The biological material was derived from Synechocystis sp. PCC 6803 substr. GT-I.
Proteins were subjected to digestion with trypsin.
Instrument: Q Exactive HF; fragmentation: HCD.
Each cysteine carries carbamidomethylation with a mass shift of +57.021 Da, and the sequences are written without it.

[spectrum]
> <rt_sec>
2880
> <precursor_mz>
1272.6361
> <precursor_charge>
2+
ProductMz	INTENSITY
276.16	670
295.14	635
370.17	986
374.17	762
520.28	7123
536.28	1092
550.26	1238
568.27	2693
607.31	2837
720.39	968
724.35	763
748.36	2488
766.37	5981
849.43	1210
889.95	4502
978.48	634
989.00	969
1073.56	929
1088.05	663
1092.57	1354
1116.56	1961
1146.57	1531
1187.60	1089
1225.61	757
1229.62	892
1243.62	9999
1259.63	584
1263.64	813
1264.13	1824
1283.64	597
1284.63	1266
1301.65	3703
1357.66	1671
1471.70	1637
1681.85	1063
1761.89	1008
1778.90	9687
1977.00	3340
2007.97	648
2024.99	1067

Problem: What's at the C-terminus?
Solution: K, lysine.

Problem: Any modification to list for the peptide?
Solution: Negative.

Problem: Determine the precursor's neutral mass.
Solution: That works out to 2543.258 Da: (m/z − 1.00728) × 2.

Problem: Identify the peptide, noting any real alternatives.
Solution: SPQGPTPTPPINNPPAEELSPFEK, near certain, 98%

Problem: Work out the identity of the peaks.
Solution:
y(11)	1243.62
y(16)	1778.90
y(4)	520.28
b(8)	766.37
y(16)(2+)	889.95
b(13)	1301.65
y(18)	1977.00
y(5)	607.31
b(6)	568.27
b(8)-18	748.36
y(21)(2+)	1116.56
precursor-17(2+)	1264.13
y(12)	1357.66
y(13)	1471.70
y(10)	1146.57
b(13)-17	1284.63
b(6)-18	550.26
y(7)	849.43
internal-PPINN	536.28
b(12)	1187.60
b(20)	2024.99
y(15)	1681.85
b(4)	370.17
y(18)(2+)	989.00
y(6)	720.39
b(11)	1073.56
precursor-18(2+)	1263.64
internal-PFE	374.17
y(11)-18	1225.61
y(2)	276.16
y(20)(2+)	1088.05
b(20)-17	2007.97
b(3)-18	295.14
y(8)	978.48
b(13)-18	1283.64

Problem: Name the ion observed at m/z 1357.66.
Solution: Identity of m/z 1357.66: y(12) - the last 12 residues (NPPAEELSPFEK), charge 1+.